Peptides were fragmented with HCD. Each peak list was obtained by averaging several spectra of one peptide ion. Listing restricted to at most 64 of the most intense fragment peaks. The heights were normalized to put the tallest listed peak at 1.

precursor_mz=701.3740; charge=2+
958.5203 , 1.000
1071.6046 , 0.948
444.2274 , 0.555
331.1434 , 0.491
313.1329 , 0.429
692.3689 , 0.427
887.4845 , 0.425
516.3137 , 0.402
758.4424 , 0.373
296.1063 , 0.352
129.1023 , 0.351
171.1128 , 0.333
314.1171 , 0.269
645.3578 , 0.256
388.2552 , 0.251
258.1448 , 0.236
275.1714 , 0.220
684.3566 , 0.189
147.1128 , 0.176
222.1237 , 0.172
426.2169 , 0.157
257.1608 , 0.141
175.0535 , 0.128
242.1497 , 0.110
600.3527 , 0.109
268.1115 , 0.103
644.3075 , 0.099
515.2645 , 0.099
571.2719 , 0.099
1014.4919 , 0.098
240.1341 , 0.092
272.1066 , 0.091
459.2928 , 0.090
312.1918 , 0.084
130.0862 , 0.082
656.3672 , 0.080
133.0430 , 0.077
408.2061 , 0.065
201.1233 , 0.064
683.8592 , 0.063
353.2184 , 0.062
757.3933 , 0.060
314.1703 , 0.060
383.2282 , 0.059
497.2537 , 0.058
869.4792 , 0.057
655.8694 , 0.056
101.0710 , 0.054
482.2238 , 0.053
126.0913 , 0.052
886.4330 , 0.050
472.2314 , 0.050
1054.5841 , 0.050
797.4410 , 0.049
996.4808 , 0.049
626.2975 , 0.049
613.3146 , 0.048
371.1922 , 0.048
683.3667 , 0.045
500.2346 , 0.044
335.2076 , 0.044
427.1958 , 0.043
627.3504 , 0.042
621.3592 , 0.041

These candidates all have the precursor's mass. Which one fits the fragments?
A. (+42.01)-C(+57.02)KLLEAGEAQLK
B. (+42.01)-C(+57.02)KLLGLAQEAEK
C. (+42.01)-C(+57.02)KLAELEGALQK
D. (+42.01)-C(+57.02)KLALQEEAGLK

(+42.01)-C(+57.02)KLAELEGALQK, option C.

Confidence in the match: 99%
Peak identities: 101.0710 immonium Q; 129.1023 y1-H2O; 130.0862 y1-NH3; 133.0430 immonium C(cam); 147.1128 y1; 175.0535 a1; 242.1497 internal LQ; 257.1608 y2-H2O; 258.1448 y2-NH3; 275.1714 y2; 313.1329 b2-H2O; 314.1171 b2-NH3; 314.1703 internal LAE; 331.1434 b2; 371.1922 internal LEGA; 388.2552 y3; 426.2169 b3-H2O; 444.2274 b3; 459.2928 y4; 472.2314 b8++; 497.2537 b4-H2O; 515.2645 b4; 516.3137 y5; 600.3527 y11++; 626.2975 b5-H2O; 627.3504 y6-H2O; 644.3075 b5; 645.3578 y6; 692.3689 prec-H2O++; 757.3933 b6; 758.4424 y7; 869.4792 y8-H2O; 886.4330 b7; 887.4845 y8; 958.5203 y9; 996.4808 b9-H2O; 1014.4919 b9; 1054.5841 y10-NH3; 1071.6046 y10